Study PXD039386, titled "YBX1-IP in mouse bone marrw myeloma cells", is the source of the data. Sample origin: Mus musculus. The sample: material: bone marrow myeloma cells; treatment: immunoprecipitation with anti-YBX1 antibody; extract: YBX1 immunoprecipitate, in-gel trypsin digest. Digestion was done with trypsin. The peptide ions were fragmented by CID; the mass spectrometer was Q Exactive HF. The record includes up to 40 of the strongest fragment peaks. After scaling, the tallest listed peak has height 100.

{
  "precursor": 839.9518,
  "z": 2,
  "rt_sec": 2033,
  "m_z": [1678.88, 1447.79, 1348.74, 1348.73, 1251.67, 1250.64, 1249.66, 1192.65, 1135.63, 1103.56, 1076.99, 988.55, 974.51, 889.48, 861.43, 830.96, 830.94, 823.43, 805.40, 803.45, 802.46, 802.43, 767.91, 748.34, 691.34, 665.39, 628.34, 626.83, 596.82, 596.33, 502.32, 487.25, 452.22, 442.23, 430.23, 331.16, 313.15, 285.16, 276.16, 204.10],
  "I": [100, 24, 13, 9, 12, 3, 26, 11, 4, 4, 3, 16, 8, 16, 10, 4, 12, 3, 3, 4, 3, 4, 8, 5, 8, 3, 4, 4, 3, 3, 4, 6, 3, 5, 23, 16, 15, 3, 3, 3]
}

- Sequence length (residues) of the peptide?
  15 residues.

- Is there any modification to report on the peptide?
  Yes. To report: carbamidomethylation on the N-terminus.

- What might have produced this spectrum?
  [Carbamidomethyl]-SSVVGGFVSHYLLEK
Confidence in the match: 90%

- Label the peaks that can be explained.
  a(2) 204.10, y(2) 276.16, b(3)-H2O 313.15, b(3) 331.16, b(4) 430.23, b(5) 487.25, y(4) 502.32, y(10)^2 596.82, y(5) 665.39, b(7) 691.34, y(14)^2 767.91, y(6) 802.46, parent-H2O^2 830.94, y(7) 889.48, y(8) 988.55, y(9) 1135.63, y(10) 1192.65, y(11) 1249.66, y(12) 1348.73, y(13) 1447.79, parent 1678.88